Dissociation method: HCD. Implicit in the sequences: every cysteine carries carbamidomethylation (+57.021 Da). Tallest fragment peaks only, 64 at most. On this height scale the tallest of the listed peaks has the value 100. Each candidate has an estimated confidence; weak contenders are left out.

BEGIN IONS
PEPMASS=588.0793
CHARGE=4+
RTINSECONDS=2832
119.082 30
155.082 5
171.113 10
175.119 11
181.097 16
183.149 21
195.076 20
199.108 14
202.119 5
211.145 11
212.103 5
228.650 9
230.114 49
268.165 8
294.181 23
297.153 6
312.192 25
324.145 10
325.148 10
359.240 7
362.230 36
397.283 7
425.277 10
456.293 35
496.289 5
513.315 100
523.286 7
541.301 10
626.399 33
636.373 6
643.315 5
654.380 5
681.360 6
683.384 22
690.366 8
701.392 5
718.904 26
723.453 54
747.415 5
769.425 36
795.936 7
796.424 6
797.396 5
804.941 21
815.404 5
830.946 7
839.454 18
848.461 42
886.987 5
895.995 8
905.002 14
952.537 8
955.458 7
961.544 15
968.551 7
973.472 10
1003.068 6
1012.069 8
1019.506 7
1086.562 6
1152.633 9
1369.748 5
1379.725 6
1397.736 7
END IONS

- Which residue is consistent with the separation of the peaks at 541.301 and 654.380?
  They sit 113.079 apart, and that matches leucine or isoleucine (L/I) (residue mass 113.084).

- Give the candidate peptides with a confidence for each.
  TQPTLLSATAGRPSGSTPLGPLAR 99%

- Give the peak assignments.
  - y1, 175.12
- y3, 359.24
- y4, 456.29
- y4^2, 228.65
- y5, 513.32
- y6, 626.40
- y7, 723.45
- y7^2, 362.23
- y10, 968.55
- y12, 1152.63
- y14^2, 683.38
- y15^2, 718.90
- y16^2, 769.43
- y17^2, 804.94
- y18^2, 848.46
- y19^2, 905.00
- y20^2, 961.54
- y21^2, 1012.07
- b2, 230.11
- b5, 541.30
- b6, 654.38
- y5-NH3, 496.29
- y17-H2O^2, 795.94
- y17-NH3^2, 796.42
- y18-H2O^2, 839.45
- y19-H2O^2, 896.00
- y20-H2O^2, 952.54
- y21-H2O^2, 1003.07
- b2-H2O, 212.10
- b5-H2O, 523.29
- b6-H2O, 636.37
- a2, 202.12
- GP internal, 155.08
- LG internal, 171.11
- PT-H2O internal, 181.10
- PL-CO internal, 183.15
- PT internal, 199.11
- PL internal, 211.15
- PLG internal, 268.17
- PTL-H2O internal, 294.18
- PTL internal, 312.19
- PTLL internal, 425.28

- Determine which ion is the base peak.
  m/z: 513.315 | Ion: y5 | Description: the last 5 residues (GPLAR), charge 1+

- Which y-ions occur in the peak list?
  y1, y3, y4, y5, y6, y7, y10, y12, y14, y15, y16, y17, y18, y19, y20 and y21.